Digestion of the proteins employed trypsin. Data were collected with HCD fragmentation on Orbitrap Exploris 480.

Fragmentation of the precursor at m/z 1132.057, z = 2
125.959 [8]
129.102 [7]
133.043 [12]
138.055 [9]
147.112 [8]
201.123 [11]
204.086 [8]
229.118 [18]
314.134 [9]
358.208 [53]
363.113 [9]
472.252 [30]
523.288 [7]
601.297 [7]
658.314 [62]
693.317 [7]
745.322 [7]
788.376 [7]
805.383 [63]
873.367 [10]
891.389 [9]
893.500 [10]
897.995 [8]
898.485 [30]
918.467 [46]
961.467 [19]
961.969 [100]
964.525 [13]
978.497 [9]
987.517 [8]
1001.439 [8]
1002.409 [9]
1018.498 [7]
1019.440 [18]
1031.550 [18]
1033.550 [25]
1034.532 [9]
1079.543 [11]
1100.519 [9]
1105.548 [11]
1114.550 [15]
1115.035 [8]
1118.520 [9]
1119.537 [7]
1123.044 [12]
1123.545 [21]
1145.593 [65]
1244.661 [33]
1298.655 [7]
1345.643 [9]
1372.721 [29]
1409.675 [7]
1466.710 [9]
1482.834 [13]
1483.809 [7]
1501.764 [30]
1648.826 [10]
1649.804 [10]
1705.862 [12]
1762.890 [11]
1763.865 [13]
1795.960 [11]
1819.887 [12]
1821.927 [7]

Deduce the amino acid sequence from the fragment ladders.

The neutral mass is 2262.099 Da for the 2+ precursor at m/z 1132.057.

Here is the y series, read from the C-terminus and starting from water plus a proton (19.018):
y1 147.112: +128.094 = K
y3 358.208: +211.096 = perhaps N + P (order unknown)
y4 472.252: +114.044 = N
y5 601.297: +129.045 = E
y6 658.314: +57.017 = G
y7 805.383: +147.069 = F
y8 918.467: +113.084 = L/I
y9 1031.550: +113.083 = L/I
y10 1145.593: +114.043 = N
y11 1244.661: +99.068 = V
y12 1372.721: +128.060 = Q
y13 1501.764: +129.043 = E
y14 1648.826: +147.062 = F
y15 1705.862: +57.036 = G
y16 1762.890: +57.028 = G
Step from the last y ion to MH+: 500.22 = a stretch of undetermined residues

b ions read from the N-terminal end; the starting point is a proton (1.007):
b2 229.118: +228.111 = perhaps D + L/I, or E + V, or M + P (order unknown)
b 891.389: +662.271 = a stretch of undetermined residues
b 1019.440: +128.051 = Q
b 1118.520: +99.080 = V
b 1345.643: +227.123 = perhaps A + R, or L/I + N, or Q + V (order unknown)

b 229.118 plus y 1762.890 differs from the neutral mass plus two protons by 272.11 = a stretch of undetermined residues

From these steps alone: [228.111 Da][272.11 Da]GGFEQVNLLFGEN[211.096 Da]K. Any L could be I.

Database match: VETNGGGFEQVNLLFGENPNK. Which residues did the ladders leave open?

- VE: calculated 228.111, observed 228.111
- TNG: calculated 272.112, observed 272.11
- PN: calculated 211.096, observed 211.096
Peptide mass: 2262.092 Da (calculated).

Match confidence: 99%
Peaks accounted for: 147.112 -> y1 | 358.208 -> y3 | 472.252 -> y4 | 601.297 -> y5 | 658.314 -> y6 | 805.383 -> y7 | 918.467 -> y8 | 1031.550 -> y9 | 1145.593 -> y10 | 1244.661 -> y11 | 1372.721 -> y12 | 1501.764 -> y13 | 1648.826 -> y14 | 1705.862 -> y15 | 1762.890 -> y16 | 1819.887 -> y17 | 229.118 -> b2 | 891.389 -> b9 | 1019.440 -> b10 | 1118.520 -> b11 | 1345.643 -> b13 | 129.102 -> y1-18 | 745.322 -> b8-17 | 873.367 -> b9-18 | 1001.439 -> b10-18 | 1002.409 -> b10-17 | 201.123 -> a2 | 1123.044 -> precursor-18^2 | 1123.545 -> precursor-17^2